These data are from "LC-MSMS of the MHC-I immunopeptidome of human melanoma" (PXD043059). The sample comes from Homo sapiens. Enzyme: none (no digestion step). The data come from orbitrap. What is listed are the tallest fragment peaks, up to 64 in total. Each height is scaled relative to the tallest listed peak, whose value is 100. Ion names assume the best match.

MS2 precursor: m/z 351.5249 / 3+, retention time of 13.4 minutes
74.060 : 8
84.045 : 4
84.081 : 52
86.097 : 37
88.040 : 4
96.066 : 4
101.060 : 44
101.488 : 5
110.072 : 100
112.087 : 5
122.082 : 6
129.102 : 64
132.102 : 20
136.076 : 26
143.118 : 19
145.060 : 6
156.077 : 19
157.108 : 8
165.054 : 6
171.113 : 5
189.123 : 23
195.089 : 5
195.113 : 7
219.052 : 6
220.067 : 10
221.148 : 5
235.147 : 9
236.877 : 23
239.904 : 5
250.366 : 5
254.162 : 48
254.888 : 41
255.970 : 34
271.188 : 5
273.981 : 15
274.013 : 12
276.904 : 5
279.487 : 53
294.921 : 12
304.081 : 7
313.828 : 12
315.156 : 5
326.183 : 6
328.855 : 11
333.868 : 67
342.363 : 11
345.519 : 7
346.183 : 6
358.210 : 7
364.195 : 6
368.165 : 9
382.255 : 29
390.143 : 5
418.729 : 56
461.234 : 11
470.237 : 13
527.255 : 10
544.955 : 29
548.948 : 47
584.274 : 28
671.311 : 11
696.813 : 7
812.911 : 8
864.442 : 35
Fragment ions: 189.123 y2, 326.183 y3, 470.237 y5, 527.255 y6, 584.274 y7, 671.311 y8, 254.162 b2, 382.255 b3, 235.147 b4^2+, 364.195 b8^2+, 864.442 b9, 171.113 y2-H2O, 345.519 parent-H2O^3+, 84.081 K-NH3 immonium, 110.072 H immonium, 112.087 R-NH3 immonium
Peptide matches:
- RPKSGGSGHAV (prob. 0.99)
PTMs: none | Elemental formula: C43H73N17O14 | Calculated mass: 1051.5523 Da | Precursor mass error: +0.6 ppm | Matched intensity: 32% | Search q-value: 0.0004 | Protein: Proliferation marker protein Ki-67 (MKI67, P46013) | Protein positions: 293-303 | Measured neutral mass: 1051.553 Da